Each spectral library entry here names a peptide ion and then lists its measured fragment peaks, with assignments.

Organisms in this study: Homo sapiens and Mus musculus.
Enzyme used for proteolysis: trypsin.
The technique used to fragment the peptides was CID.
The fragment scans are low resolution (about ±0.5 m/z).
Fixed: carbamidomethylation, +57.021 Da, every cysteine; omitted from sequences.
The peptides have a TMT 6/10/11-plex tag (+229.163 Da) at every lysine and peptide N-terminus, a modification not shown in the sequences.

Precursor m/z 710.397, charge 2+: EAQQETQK
230.24 266
331.28 272 a1
359.25 476 b1
376.17 270 y1
430.21 415 b2
504.31 192 y2
558.30 343 b3
605.28 614 y3
606.44 199 y3 M+1
631.61 251
686.22 375 b4
687.11 105 b4 M+1
688.22 492
692.02 123
692.71 415
698.94 97
701.48 999 parent-H2O^2
702.36 288
734.08 226
815.54 490 b5
845.35 143 y5-NH3
862.37 281 y5
872.18 93
941.87 98
973.26 161
990.58 152 y6
1044.35 191 b7
1045.41 122 b7 M+1
1061.38 499 y7
1062.28 413 y7 M+1
1190.37 195
1244.46 102
1245.35 100
1246.18 130
1261.47 231
1262.36 641
1263.33 476
1264.43 416
1265.30 409
1266.59 145
Probability correct: 99%

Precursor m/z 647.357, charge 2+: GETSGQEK
230.09 185
376.21 275 y1
388.10 111 a2
416.16 266 b2
488.95 62
505.01 63 y2
517.27 159 b3
529.32 94
560.34 162
586.65 65
593.46 243
598.20 67
604.34 123 b4
610.36 89
615.72 272
616.67 137
624.33 116
625.40 264
627.96 208
629.38 739
630.55 81
632.82 60
635.32 166
638.31 999 parent-H2O^2
639.23 103
690.38 84 y4
702.11 188
777.31 164 y5
878.49 216 y6
918.12 160
918.92 101
936.15 114
1064.43 205
1119.34 87
1121.68 61
1135.48 270
1136.48 527
1137.49 300
1138.43 372
1139.32 361
Probability correct: 98%

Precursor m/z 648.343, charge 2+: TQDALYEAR
229.04 53 y2-NH3
230.16 52
246.13 357 y2
331.24 42 b1
376.20 46
459.02 48 b2
476.23 42
477.00 42
482.53 115
497.29 677
536.44 33
551.09 356
574.22 999 b3
575.23 87 b3 M+1
594.09 44
616.53 262
617.59 94
622.39 35
626.25 131
627.33 153 b4-H2O
630.24 158
636.56 33
639.49 572 parent-H2O^2
642.31 53
722.43 966 y6
758.54 301 b5
837.34 38 y7
921.27 209 b6
922.73 43
965.31 64 y8
1022.37 42
1050.36 639 b7
1051.37 227 b7 M+1
1066.42 64
1121.53 109 b8
1137.19 49
1138.28 112
1139.30 109
1140.24 96
1141.47 93
Probability correct: 99%

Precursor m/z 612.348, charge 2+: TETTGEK
230.19 266
269.02 78
331.34 94
354.92 325
355.95 176
356.94 572
376.14 489 y1
432.17 69 a2
460.08 336 b2
461.34 75
505.16 79 y2
561.17 121 b3
562.19 230 y3
578.79 67
580.60 504
589.32 119
590.37 671
594.59 362
600.56 118
603.30 999 parent-H2O^2
604.19 105
662.29 121 b4
663.23 238 y4
664.40 79 y4 M+1
764.19 343 y5
764.93 83
848.25 364 b6
849.46 147
866.27 175
893.25 263 y6
894.31 74 y6 M+1
994.46 307
995.42 115
1048.39 83
1065.34 221
1066.32 460
1067.35 206
1068.38 463
1069.43 337
1070.43 94
Probability correct: 99%